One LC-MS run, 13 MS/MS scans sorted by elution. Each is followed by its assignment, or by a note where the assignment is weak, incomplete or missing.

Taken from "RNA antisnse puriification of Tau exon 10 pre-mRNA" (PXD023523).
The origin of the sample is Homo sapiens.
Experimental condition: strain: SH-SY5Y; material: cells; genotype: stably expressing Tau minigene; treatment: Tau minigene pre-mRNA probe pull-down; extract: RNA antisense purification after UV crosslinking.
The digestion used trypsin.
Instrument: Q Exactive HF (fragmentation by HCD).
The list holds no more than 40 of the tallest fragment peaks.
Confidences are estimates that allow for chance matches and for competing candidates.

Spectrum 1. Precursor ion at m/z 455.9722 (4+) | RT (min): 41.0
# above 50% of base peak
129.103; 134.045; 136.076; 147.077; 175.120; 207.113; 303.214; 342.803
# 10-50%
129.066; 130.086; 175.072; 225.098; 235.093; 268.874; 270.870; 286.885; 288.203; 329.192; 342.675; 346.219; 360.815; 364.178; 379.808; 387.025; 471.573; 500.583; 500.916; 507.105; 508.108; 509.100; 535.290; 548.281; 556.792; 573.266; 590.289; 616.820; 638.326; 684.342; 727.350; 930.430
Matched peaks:
  175.120 y1
  346.219 y2
  590.289 y4
  727.350 y5
  364.178 y5²⁺
  556.792 y9²⁺
  638.326 y10²⁺
  471.573 y11³⁺
  500.583 y12³⁺
  175.072 b2
  329.192 y2-NH3
  573.266 y4-NH3
  548.281 y9-NH3²⁺
  147.077 a2
  136.076 imm Y
  500.916 y12³⁺ 13C
Proposed peptides:
  SSFSHYSGLKHEDK[Carbamyl]R - 85%
  other - 15%
Explained intensity: 37%; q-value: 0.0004

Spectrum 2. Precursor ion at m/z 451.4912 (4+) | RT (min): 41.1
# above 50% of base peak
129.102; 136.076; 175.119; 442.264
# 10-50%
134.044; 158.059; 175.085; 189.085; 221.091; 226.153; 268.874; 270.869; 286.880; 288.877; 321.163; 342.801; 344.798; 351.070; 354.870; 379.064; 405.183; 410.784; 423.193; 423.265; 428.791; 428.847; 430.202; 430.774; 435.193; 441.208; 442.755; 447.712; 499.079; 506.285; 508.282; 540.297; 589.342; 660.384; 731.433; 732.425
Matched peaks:
  175.119 y1
  506.285 y4
  731.433 y6
  540.297 y10²⁺
Proposed peptides:
  PGGGPGLSTPGGHPKPPHR - 90%
Explained intensity: 19%; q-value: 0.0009

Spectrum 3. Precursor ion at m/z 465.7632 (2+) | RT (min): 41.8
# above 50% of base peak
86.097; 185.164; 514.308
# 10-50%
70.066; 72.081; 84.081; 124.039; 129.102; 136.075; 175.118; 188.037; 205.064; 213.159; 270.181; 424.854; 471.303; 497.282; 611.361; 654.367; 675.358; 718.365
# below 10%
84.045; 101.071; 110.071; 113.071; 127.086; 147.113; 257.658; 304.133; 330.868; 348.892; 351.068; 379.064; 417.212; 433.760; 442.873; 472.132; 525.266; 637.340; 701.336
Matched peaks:
  175.118 y1
  514.308 y4
  257.658 y4²⁺
  718.365 y6
  213.159 b2
  270.181 b3
  417.212 b4
  497.282 y4-NH3
  654.367 y6-CH4SO
  701.336 y6-NH3
  185.164 a2
  433.760 prec-CH4SO²⁺
  205.064 GM[Oxidation] internal
  304.133 VGM[Oxidation] internal
  70.066 imm P
  72.081 imm V
  86.097 imm L/I
Proposed peptides:
  LVGM[Oxidation]PAK[Carbamyl]R - 90%
Explained intensity: 69%; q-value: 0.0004

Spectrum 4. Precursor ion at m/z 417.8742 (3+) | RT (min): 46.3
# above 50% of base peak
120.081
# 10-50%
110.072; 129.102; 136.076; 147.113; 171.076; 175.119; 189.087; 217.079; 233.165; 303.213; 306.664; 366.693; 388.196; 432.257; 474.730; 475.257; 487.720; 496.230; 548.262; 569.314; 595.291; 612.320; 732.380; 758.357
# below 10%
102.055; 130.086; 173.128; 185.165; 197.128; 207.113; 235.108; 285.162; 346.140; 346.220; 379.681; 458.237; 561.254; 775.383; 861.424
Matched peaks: no assignments
Proposed peptides: not identified

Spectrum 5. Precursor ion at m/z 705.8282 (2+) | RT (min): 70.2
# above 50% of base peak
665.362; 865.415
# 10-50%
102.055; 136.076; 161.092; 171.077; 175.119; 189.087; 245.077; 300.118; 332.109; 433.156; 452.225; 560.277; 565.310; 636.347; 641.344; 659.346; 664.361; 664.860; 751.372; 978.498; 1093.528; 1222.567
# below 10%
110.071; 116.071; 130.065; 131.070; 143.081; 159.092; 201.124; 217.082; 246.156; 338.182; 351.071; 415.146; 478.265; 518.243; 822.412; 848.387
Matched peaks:
  865.415 y8
  978.498 y9
  1093.528 y10
  1222.567 y11
  189.087 b2
  433.156 b4
  171.077 b2-H2O
  300.118 b3-H2O
  415.146 b4-H2O
  161.092 a2
  217.082 SE internal
  245.077 ED internal
  332.109 SED internal
  102.055 imm E
  136.076 imm Y
Proposed peptides:
  TSEDIMLVYPAGD - 35%
  other - 65%

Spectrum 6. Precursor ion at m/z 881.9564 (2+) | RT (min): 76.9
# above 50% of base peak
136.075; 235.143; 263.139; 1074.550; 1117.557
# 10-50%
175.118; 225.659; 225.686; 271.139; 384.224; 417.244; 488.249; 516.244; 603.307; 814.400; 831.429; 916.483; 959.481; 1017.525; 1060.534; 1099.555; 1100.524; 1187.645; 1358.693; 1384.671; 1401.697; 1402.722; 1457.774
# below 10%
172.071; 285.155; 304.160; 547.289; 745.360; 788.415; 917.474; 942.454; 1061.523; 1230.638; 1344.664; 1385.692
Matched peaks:
  175.118 y1
  304.160 y2
  417.244 y3
  603.307 y5
  831.429 y7
  959.481 y9
  1060.534 y10
  1117.557 y11
  1230.638 y12
  1401.697 y14
  263.139 b2
  814.400 y7-NH3
  942.454 y9-NH3
  1100.524 y11-NH3
  1384.671 y14-NH3
  516.244 b5-NH3
  235.143 a2
  172.071 GN internal
  271.139 VGN internal
  285.155 GNL internal
  384.224 VGNL internal
  136.075 imm Y
Proposed peptides:
  VYVGNLGTGAGK[Carbamyl]GELER - 90%
Explained intensity: 69%; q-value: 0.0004

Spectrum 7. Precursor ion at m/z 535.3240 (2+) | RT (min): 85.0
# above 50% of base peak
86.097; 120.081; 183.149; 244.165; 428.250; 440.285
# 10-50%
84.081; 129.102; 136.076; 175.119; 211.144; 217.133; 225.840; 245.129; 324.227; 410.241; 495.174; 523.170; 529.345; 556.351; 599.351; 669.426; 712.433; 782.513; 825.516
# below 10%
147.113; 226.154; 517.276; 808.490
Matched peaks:
  147.113 y1
  244.165 y2
  428.250 y4
  599.351 y5
  712.433 y6
  825.516 y7
  245.129 b2
  129.102 y1-H2O
  226.154 y2-H2O
  410.241 y4-H2O
  808.490 y7-NH3
  217.133 a2
  183.149 PL-CO internal
  211.144 PL internal
  324.227 PLL internal
  84.081 imm K-NH3
  86.097 imm L/I
  120.081 imm F
Proposed peptides:
  FPLLK[Carbamyl]PSPK - 80%
  [Carbamyl]-FPLLKPSPK - 10%
The fragments leave the site open.

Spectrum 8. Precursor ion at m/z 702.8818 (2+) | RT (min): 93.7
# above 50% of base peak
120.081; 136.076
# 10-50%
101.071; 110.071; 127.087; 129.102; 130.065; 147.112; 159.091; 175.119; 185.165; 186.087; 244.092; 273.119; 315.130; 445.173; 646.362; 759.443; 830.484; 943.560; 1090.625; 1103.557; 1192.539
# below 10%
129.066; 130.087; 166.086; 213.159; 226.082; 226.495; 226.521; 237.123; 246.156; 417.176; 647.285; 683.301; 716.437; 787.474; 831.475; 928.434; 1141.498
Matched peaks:
  175.119 y1
  246.156 y2
  646.362 y5
  759.443 y6
  830.484 y7
  943.560 y8
  1090.625 y9
  244.092 b2
  315.130 b3
  226.082 b2-H2O
  445.173 b4-NH3
  101.071 a1
  120.081 imm F
Proposed peptides:
  QDAFLALTQK[Carbamyl]AR - 85%
  other - 15%
Explained intensity: 39%; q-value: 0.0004

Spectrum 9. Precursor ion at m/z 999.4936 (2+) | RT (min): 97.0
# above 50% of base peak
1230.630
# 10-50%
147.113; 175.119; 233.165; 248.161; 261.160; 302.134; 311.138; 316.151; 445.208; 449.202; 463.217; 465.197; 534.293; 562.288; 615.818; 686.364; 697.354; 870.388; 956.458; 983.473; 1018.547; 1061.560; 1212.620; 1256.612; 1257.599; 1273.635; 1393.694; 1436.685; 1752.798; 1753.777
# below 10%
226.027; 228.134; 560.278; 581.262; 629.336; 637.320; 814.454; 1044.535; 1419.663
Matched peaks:
  147.113 y1
  248.161 y2
  629.336 y5
  686.364 y6
  1061.560 y9
  1273.635 y11
  637.320 y11²⁺
  1436.685 y12
  261.160 b2
  463.217 b4
  562.288 b5
  1044.535 y9-NH3
  1256.612 y11-NH3
  1419.663 y12-NH3
  445.208 b4-H2O
  233.165 a2
  534.293 a5
  302.134 SDV internal
  316.151 LSD internal
  465.197 SDVY internal
Proposed peptides:
  FLSDVYPDGFK[Carbamyl]GHMLTK - 40%
  other - 60%

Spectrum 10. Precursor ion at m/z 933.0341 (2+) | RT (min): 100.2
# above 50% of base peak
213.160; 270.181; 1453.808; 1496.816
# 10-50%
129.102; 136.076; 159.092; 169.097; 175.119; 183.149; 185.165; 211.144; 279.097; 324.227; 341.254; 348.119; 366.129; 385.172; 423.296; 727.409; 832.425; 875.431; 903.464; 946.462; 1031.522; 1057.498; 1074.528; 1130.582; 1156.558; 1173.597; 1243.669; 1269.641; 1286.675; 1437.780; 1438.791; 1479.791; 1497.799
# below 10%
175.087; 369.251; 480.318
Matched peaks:
  175.119 y1
  875.431 y7
  946.462 y8
  1074.528 y9
  1173.597 y10
  1286.675 y11
  1496.816 y13
  213.160 b2
  270.181 b3
  369.251 b4
  1057.498 y9-NH3
  1479.791 y13-NH3
  185.165 a2
  341.254 a4
  183.149 PI-CO internal
  211.144 PI internal
  324.227 PII internal
  423.296 VPII internal
Proposed peptides:
  VLGVPIIVQASQAEK[Carbamyl]NR - 85%
  other - 15%
Explained intensity: 59%; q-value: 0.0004

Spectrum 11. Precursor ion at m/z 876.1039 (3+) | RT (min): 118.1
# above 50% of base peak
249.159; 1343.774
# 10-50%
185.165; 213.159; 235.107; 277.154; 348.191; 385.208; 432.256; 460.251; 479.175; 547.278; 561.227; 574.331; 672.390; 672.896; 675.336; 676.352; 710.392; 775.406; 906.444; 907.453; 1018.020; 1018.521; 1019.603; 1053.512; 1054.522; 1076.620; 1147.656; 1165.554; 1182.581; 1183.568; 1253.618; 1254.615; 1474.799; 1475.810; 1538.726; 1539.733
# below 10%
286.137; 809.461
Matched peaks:
  460.251 y4
  710.392 y6
  809.461 y7
  1019.603 y9
  1076.620 y10
  1147.656 y11
  574.331 y11²⁺
  1343.774 y13
  672.390 y13²⁺
  1474.799 y14
  1018.020 y19²⁺
  277.154 b2
  348.191 b3
  249.159 a2
  185.165 LV-CO internal
  213.159 LV internal
  235.107 YA internal
  286.137 STP internal
  479.175 YAED internal
  561.227 PSN[Deamidated]NF internal
  672.896 y13²⁺ 13C
  1018.521 y19²⁺ 13C
  1475.810 y14 13C
Proposed peptides:
  IYAEDPSN[Deamidated]NFMPVAGPLVHLSTPR - 45%
  IYAEDPSNN[Deamidated]FMPVAGPLVHLSTPR - 40%
  other - 15%
The fragments leave the site open.

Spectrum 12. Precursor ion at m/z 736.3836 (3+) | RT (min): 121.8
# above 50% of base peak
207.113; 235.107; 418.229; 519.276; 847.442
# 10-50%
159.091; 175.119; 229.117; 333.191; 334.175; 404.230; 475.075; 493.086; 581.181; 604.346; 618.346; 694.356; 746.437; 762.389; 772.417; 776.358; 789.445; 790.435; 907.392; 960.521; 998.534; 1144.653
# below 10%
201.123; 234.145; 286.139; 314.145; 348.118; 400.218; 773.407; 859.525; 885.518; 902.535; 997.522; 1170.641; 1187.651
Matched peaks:
  234.145 y2
  418.229 y4
  519.276 y5
  618.346 y6
  789.445 y7
  902.535 y8
  1187.651 y11
  235.107 b2
  334.175 b3
  776.358 b7
  907.392 b8
  400.218 y4-H2O
  772.417 y7-NH3
  885.518 y8-NH3
  1170.641 y11-NH3
  207.113 a2
  201.123 VT internal
  229.117 VE internal
  286.139 LGD internal
  314.145 ANQ internal
Proposed peptides:
  AYVEANQMLGDLIK[Carbamyl]VTPSSK - 90%
Explained intensity: 58%; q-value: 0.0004

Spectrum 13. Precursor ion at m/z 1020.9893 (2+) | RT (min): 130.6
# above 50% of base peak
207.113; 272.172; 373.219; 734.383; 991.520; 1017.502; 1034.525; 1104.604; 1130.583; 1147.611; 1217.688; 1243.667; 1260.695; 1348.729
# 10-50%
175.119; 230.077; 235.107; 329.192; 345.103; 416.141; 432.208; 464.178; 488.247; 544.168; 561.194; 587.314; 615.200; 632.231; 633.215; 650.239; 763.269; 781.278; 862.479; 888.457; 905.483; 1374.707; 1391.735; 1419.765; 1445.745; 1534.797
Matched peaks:
  175.119 y1
  272.172 y2
  373.219 y3
  488.247 y4
  587.314 y5
  734.383 y6
  905.483 y7
  1034.525 y8
  1147.611 y9
  1260.695 y10
  1391.735 y11
  235.107 b2
  464.178 b4
  650.239 b6
  781.278 b7
  888.457 y7-NH3
  1017.502 y8-NH3
  1130.583 y9-NH3
  1243.667 y10-NH3
  1374.707 y11-NH3
  1445.745 y12-NH3
  561.194 b5-H2O
  632.231 b6-H2O
  633.215 b6-NH3
  763.269 b7-H2O
  207.113 a2
  230.077 ND internal
  345.103 NDD internal
  416.141 NDDA internal
Proposed peptides:
  SFNDDAMLIEK[Carbamyl]FVDTPR - 90%
Explained intensity: 71%; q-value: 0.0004